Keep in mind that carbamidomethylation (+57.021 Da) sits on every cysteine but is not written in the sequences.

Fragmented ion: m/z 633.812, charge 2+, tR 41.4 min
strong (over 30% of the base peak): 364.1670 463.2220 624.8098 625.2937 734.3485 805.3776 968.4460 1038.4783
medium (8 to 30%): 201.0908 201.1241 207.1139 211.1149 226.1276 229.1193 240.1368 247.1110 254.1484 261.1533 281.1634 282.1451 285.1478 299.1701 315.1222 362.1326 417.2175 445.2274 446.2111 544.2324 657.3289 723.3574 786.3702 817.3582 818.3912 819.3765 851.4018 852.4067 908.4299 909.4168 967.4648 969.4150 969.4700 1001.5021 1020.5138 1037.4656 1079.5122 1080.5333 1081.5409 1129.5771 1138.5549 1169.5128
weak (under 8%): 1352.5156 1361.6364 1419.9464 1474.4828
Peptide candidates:
  QGIYAVGDVCGK (prob. 99%)
PTMs: only the fixed ones
Elemental formula: C54H87N15O18S
Backbone bonds with an ion: 6 of 11
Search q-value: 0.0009
Residues whose order the peaks leave open: V6-V9, C10-K12
Peaks accounted for: y9 968.4460 | y3 364.1670 | y7 734.3485 | y8 805.3776 | parent-H2O²⁺ 624.8098 | parent-NH3²⁺ 625.2937 | b3 299.1701 | b3-NH3 282.1451 | y11 1138.5549 | b3-H2O 281.1634 | b8-H2O 786.3702 | y4-NH3 446.2111 | y10 1081.5409

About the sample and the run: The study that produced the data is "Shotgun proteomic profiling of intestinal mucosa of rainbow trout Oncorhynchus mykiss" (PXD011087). Source organism: Oncorhynchus mykiss. The sample: material: posterior intestinal mucosa; treatment: mock exposure (sterile tryptic soya broth); time: 3 days post exposure; extract: FASP tryptic digest. The digestion used trypsin. MS used: TripleTOF 5600.